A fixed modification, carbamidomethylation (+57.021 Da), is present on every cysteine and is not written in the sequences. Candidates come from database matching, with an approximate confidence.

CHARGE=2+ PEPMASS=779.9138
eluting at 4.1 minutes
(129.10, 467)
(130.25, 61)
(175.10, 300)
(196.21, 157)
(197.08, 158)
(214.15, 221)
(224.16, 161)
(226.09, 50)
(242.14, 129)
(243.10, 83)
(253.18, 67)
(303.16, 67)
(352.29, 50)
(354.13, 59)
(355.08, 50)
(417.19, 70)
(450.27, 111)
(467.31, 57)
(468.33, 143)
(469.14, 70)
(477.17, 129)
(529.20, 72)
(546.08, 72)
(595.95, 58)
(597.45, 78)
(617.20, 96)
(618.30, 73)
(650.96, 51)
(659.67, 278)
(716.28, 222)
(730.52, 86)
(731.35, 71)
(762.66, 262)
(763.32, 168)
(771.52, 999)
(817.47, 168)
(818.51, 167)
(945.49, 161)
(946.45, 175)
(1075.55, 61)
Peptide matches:
- QLKDEGASLAENKR - very high, 99%
Mods: none; Molecular formula: C64H111N21O24; Theoretical neutral mass: 1557.8111 Da; Error: +1.3 ppm; Bonds covered: 9 of 13; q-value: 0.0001; Measured neutral mass: 1557.813 Da; Residues whose order the peaks leave open: K3-E5, G6-A7, A10-E11
Identified fragments: 175.10 is y(1), 659.67 is y(12) 2+, 716.28 is y(13) 2+, 214.15 is a(2), 817.47 is y(7), 945.49 is y(9), 224.16 is b(2)-H2O, 468.33 is b(4)-NH3, 242.14 is b(2), 617.20 is y(5), 730.52 is y(6), 597.45 is b(5)-NH3, 417.19 is y(3), 303.16 is y(2), 467.31 is b(4)-H2O, 352.29 is b(3)-H2O

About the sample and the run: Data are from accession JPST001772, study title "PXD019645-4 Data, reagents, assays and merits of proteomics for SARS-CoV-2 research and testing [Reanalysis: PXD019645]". The proteins had been digested by trypsin. MS used: Orbitrap Fusion Lumos. Fragments were measured at unit resolution, so match them within 0.5 m/z.